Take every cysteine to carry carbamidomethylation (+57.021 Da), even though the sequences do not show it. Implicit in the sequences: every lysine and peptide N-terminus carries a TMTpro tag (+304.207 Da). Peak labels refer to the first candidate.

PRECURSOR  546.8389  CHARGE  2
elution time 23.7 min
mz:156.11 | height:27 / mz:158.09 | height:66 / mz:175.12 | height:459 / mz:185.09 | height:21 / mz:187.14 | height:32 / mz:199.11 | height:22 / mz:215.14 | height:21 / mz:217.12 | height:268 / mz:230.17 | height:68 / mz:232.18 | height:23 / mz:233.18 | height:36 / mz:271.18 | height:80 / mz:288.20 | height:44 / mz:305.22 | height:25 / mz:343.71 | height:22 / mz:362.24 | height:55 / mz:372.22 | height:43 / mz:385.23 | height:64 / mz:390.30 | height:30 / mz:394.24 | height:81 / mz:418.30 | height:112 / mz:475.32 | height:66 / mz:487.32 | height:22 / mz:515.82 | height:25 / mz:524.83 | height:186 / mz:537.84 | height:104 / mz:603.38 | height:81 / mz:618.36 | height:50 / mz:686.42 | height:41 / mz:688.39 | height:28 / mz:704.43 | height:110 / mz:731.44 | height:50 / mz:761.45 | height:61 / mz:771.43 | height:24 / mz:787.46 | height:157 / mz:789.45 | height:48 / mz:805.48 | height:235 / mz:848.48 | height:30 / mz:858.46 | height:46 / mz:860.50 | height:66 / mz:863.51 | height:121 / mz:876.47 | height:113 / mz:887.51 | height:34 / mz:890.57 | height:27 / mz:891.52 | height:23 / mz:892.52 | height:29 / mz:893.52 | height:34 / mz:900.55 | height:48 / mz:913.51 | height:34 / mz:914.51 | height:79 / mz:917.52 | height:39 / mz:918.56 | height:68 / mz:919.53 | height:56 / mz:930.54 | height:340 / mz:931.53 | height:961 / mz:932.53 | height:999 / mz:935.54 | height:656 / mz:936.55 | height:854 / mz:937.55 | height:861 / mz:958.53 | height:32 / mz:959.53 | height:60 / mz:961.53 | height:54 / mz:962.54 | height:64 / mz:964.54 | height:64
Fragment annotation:
175.12	y1+
805.48	b6+
787.46	b6-H2O+
704.43	b5+
537.84	precursor-H2O++
603.38	b4+
271.18	y2-NH3+
918.56	b7+
475.32	b2+
158.09	y1-NH3+
362.24	b1+
731.44	y7+
618.36	y6+
900.55	b7-H2O+
288.20	y2+
372.22	y3-NH3+
686.42	b5-H2O+
305.22	whole tag
Rank 1: GLAGTTIR
Certainty: 98%
Theoretical neutral mass: 1091.6623 Da; Mass error: +0.8 ppm; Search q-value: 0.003; Observed mass: 1091.663 Da; Residues whose order the peaks leave open: A3-G4

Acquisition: The biological material was derived from Mus musculus. The sample was digested using trypsin. Fragmented using HCD.